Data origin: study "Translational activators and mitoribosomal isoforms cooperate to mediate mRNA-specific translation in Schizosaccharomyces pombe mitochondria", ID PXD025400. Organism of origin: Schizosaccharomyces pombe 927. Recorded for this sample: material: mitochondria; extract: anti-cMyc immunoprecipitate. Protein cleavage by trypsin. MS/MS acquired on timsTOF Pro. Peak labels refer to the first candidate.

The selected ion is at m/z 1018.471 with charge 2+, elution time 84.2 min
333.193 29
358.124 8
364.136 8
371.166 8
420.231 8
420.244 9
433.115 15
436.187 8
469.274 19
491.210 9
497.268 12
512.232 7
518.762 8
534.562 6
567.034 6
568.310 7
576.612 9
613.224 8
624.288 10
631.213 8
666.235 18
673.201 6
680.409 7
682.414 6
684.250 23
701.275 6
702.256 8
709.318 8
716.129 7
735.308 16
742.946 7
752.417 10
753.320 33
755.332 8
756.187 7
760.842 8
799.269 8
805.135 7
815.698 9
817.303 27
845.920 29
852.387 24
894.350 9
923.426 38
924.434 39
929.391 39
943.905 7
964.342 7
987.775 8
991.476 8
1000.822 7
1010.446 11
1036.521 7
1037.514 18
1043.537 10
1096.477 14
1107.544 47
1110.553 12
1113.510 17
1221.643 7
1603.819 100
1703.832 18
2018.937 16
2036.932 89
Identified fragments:
ion	m/z
y(2)	333.193
y(3)	420.231
y(5)	624.288
y(6)	753.320
y(7)	852.387
y(8)	923.426
y(9)	1036.521
y(9)^2+	518.762
y(10)	1107.544
y(15)	1603.819
y(16)^2+	845.920
b(4)	433.115
b(6)	631.213
b(7)	702.256
b(9)	929.391
b(11)	1113.510
y(6)-H2O	735.308
b(7)-H2O	684.250
b(8)-NH3	799.269
b(11)-NH3	1096.477
int(PTANI)	497.268
int(PTANIA)	568.310
y(8) isotope	924.434
Peptide: DDDSPTANIAIAVEGM[+15.9949]SWK, probability 99%
Calculated monoisotopic mass: 2034.9204 Da | Explained intensity: 53% | Cleavages seen: 12 of 18 | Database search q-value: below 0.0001 | Neutral mass: 2034.927 Da